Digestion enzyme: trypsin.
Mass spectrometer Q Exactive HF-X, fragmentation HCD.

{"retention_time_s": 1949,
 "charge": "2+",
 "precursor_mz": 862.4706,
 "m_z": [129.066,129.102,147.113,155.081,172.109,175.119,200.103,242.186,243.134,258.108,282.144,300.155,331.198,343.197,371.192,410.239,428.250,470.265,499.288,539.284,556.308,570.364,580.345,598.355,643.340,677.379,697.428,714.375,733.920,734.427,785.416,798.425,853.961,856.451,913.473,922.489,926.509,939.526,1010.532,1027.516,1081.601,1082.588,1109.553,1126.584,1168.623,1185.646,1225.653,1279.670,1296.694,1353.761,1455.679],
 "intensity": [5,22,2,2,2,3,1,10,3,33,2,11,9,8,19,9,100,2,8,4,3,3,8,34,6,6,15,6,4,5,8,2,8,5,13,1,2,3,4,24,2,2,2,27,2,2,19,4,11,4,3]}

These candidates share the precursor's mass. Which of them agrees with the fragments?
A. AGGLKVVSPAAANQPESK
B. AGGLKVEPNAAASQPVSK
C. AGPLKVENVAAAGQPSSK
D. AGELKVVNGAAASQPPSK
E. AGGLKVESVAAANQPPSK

D
The b and y ions that match come to 2 for A, 2 for B, 2 for C, 25 for D and 7 for E.

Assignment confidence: high
Annotation:
428.250,y4+
598.355,b6+
258.108,b3+
1126.584,y12+
1027.516,y11+
129.102,y1-H2O+
1225.653,y13+
371.192,b4+
697.428,b7+
913.473,y10+
300.155,internal GEL
1296.694,b14+
242.186,internal LK
410.239,y4-H2O+
331.198,y3+
785.416,y8+
499.288,b5+
853.961,precursor-NH3++
580.345,b6-H2O+
343.197,a4+
677.379,y14++
714.375,y7+
643.340,y6+
734.427,y15++ isotope
129.066,b2+
856.451,y9+
733.920,y15++
1279.670,b14-NH3+
539.284,y5-NH3+
570.364,a6+
243.134,internal EL
556.308,y5+
939.526,b10+
1081.601,b12+
282.144,internal PPS
147.113,y1+
470.265,b10++
1109.553,y12-NH3+
1168.623,b13+
200.103,internal GAA